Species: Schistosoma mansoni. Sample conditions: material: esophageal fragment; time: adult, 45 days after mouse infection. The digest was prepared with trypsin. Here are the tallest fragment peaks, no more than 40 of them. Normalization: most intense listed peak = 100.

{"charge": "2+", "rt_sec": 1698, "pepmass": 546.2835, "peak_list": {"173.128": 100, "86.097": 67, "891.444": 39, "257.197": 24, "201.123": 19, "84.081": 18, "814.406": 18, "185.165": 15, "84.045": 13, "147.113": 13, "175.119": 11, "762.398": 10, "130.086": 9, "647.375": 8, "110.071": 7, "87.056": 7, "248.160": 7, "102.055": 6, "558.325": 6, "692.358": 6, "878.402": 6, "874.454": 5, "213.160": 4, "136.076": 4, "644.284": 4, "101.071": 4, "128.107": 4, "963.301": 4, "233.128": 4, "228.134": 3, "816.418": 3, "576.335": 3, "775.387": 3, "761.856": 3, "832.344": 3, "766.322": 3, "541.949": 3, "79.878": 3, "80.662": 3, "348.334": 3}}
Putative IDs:
1. SIEDATQVTK	very strong
Molecular formula: C45H78N12O19; Mass error: +1.7 ppm; Matched intensity: 69%; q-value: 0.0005; Order taken from the database: S1-I2, T6-V8
Fragment matches: 84.045 is E-H2O immonium, 84.081 is K-NH3 immonium, 86.097 is L/I immonium, 101.071 is Q immonium, 102.055 is E immonium, 130.086 is y1-NH3, 147.113 is y1, 173.128 is a2, 201.123 is b2, 228.134 is int. QV, 248.160 is y2, 558.325 is y5-H2O, 576.335 is y5, 647.375 is y6, 762.398 is y7, 891.444 is y8